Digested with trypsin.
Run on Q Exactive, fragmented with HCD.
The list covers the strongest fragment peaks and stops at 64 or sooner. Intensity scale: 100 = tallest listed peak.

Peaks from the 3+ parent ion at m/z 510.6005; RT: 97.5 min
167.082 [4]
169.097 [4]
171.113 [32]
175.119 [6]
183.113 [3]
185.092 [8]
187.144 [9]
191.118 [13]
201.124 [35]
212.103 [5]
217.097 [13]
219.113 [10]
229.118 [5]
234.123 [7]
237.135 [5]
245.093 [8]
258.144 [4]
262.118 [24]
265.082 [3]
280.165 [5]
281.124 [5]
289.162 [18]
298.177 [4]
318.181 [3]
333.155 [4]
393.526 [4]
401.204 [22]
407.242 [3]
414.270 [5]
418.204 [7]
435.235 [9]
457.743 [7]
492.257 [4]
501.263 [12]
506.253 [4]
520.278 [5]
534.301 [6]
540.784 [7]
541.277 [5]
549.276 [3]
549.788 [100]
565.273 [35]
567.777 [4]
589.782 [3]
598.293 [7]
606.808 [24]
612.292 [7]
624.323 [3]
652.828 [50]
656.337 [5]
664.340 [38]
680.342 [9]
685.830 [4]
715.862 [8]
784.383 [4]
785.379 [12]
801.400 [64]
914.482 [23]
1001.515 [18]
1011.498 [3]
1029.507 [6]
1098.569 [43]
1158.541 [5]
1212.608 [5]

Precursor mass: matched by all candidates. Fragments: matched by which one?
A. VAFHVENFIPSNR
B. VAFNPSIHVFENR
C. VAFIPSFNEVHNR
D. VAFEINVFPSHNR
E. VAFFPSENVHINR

Which one? B, VAFNPSIHVFENR.

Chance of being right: 99%
Peaks accounted for: 167.082 [PS-H2O internal] | 171.113 [b2] | 175.119 [y1] | 183.113 [SI-H2O internal] | 185.092 [PS internal] | 191.118 [AF-CO internal] | 201.124 [SI internal] | 212.103 [NP internal] | 219.113 [AF internal] | 234.123 [FN-CO internal] | 237.135 [HV internal] | 262.118 [FN internal] | 280.165 [PSI-H2O internal] | 289.162 [y2] | 298.177 [PSI internal] | 318.181 [b3] | 333.155 [AFN internal] | 401.204 [y6^2] | 418.204 [y3] | 435.235 [PSIH internal] | 457.743 [y7^2] | 492.257 [y8-H2O^2] | 501.263 [y8^2] | 534.301 [PSIHV internal] | 540.784 [y9-H2O^2] | 541.277 [y9-NH3^2] | 549.788 [y9^2] | 565.273 [y4] | 598.293 [b6-H2O] | 606.808 [y10^2] | 664.340 [y5] | 680.342 [y11^2] | 715.862 [y12^2] | 801.400 [y6] | 914.482 [y7] | 1001.515 [y8] | 1098.569 [y9] | 1212.608 [y10]